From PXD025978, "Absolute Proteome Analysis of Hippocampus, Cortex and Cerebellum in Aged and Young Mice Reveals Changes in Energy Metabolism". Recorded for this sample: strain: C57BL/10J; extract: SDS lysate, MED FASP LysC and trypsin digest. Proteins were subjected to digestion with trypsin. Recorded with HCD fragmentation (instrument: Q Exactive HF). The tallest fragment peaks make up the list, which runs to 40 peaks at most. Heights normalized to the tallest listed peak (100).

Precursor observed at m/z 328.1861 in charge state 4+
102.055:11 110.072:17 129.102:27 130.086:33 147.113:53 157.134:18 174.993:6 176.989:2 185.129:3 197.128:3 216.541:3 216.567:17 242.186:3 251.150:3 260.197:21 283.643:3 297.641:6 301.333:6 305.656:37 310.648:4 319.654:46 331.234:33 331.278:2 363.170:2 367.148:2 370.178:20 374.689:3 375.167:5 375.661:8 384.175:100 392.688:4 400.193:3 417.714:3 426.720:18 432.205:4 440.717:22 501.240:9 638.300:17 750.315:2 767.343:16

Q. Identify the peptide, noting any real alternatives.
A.
* NRETHEIVALK [very high]

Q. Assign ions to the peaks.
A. 102.055 = imm E; 110.072 = imm H; 129.102 = y1-H2O; 130.086 = y1-NH3; 147.113 = y1; 157.134 = AL-CO internal; 185.129 = AL internal; 242.186 = y2-H2O; 260.197 = y2; 310.648 = b5-H2O(2+); 319.654 = b5(2+); 331.234 = y3; 375.167 = b6-H2O(2+); 375.661 = b6-NH3(2+); 384.175 = b6(2+); 400.193 = b3; 432.205 = b7-NH3(2+); 440.717 = b7(2+); 501.240 = b4; 638.300 = b5; 750.315 = b6-NH3; 767.343 = b6

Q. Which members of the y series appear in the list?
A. y1, y2 and y3.

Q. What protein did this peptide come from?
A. Cyclin-dependent kinase 5 (Cdk5, P49615), residues 23 to 33.